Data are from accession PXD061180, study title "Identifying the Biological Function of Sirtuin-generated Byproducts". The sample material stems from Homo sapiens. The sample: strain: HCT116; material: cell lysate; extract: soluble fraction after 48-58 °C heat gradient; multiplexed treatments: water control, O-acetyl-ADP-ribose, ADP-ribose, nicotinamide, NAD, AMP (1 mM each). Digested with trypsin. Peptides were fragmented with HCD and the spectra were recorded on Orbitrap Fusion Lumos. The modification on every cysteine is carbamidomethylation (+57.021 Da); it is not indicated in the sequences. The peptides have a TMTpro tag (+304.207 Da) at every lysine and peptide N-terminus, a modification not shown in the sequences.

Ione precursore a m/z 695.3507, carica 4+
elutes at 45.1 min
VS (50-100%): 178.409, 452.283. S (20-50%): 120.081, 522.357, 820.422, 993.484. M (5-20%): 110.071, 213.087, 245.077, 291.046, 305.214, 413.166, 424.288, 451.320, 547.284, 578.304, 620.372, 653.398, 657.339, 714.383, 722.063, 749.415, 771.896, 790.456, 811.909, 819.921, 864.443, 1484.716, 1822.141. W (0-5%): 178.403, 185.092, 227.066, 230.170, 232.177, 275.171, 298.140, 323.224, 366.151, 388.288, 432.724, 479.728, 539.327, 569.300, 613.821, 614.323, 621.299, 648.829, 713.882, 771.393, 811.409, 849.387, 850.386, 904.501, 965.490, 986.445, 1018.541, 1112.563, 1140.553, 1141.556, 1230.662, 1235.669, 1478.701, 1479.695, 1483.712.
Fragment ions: y1 (451.320), y2 (522.357), y3 (653.398), y4 (790.456), y5 (904.501), y6 (1018.541), y7++ (578.304), y8++ (613.821), y9++ (657.339), y10++ (713.882), y11++ (771.393), y12++ (819.921), b1 (452.283), b3 (620.372), b4 (749.415), b5 (864.443), b6 (993.484), b7 (1140.553), y9-NH3++ (648.829), y12-NH3++ (811.409), a1 (424.288), a6 (965.490), a7 (1112.563), internal-PD-CO (185.092), internal-PD (213.087), internal-ED-H2O (227.066), internal-ED (245.077), internal-PAE (298.140), internal-HNN (366.151), internal-PAED (413.166), internal-PDLSAH (621.299), immonium H (110.071), immonium F (120.081), whole tag (305.214), y8++ M+1 (614.323), y10++ M+1 (714.383), y11++ M+1 (771.896), y12-NH3++ M+1 (811.909), y12++ M+1 (820.422), b7 M+1 (1141.556)
Putative peptide: FPAEDEFPDLSAHNNHMAK
Probability: 99%
Runners-up: none
Molecular formula: C111[13C]14H186N28[15N]4O37S
Error: +0.3 ppm
Cleavages seen: 17 of 18
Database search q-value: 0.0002
Neutral mass: 2777.374 Da
Residues the ladder does not order: P2-A3